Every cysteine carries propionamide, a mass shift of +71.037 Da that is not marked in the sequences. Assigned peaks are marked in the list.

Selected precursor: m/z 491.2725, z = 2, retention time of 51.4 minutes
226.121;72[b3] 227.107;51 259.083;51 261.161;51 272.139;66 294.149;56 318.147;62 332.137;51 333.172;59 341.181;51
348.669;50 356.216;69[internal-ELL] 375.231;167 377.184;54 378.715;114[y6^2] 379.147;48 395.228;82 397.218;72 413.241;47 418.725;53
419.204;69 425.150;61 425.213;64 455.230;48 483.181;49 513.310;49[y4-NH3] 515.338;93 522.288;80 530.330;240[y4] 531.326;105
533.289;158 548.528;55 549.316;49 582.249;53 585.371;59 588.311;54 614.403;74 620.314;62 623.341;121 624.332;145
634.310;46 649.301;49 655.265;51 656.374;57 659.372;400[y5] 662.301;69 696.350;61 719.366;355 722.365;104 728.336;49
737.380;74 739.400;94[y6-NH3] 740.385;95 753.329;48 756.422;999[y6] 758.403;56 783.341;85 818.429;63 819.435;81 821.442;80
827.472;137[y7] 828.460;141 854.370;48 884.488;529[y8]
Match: PGAPELLER
Reliability: high
Precursor mass error: +1.4 ppm; Intensity explained: 40%; Taxon: Homo sapiens; Observed mass: 980.530 Da

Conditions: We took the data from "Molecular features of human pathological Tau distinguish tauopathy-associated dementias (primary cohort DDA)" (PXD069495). Taxonomy: Homo sapiens. Recorded for this sample: material: cerebral cortex; clinical group: chronic traumatic encephalopathy; extract: sarkosyl-insoluble fraction. Digestion of the proteins employed trypsin. Measured on timsTOF Pro.